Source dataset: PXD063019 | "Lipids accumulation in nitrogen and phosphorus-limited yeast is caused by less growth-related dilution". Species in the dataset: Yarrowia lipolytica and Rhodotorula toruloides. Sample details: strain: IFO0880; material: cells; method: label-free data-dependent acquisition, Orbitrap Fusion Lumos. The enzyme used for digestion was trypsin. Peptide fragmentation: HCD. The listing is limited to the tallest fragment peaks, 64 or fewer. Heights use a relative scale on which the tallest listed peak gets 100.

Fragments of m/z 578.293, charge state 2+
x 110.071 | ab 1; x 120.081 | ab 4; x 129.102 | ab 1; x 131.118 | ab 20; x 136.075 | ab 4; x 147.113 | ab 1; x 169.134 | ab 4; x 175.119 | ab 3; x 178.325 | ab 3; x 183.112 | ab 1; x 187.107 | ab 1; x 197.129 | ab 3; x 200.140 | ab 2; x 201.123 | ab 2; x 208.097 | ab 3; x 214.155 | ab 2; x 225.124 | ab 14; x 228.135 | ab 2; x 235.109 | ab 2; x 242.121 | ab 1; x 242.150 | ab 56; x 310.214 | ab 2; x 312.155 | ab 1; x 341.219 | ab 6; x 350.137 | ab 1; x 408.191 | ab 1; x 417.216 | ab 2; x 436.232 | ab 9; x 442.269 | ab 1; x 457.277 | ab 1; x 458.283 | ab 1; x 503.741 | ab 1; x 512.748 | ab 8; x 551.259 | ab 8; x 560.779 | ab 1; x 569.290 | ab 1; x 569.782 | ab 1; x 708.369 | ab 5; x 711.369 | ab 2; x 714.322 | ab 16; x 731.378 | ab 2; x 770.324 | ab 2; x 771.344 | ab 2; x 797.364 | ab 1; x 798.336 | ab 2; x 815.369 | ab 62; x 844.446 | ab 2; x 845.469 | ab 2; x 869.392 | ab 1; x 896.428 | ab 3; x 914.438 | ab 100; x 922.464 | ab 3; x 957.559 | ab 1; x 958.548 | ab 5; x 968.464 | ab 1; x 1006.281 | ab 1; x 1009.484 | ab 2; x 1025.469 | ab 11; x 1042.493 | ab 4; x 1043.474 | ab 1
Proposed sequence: LQVTYDNFR
Certainty: 99%
PTMs: none
Molecular formula: C52H78N14O16
Calculated monoisotopic mass: 1154.5720 Da
Backbone bonds with an ion: 7 of 8
Observed mass: 1154.571 Da
Order taken from the database: N7-F8
Interpreted peaks:
ion	m/z
y1	175.12
y3	436.23
y4	551.26
y5	714.32
y6	815.37
y6(2+)	408.19
y7	914.44
y8	1042.49
b2	242.15
b3	341.22
b4	442.27
y6-18	797.36
y6-17	798.34
y7-18	896.43
y8-17	1025.47
y8-18(2+)	512.75
b2-17	225.12
a2	214.16
prec-18(2+)	569.29
prec-17(2+)	569.78
int. VT-18	183.11
int. QV-28	200.14
int. VT	201.12
int. QV	228.14
imm(F)	120.08
imm(Y)	136.08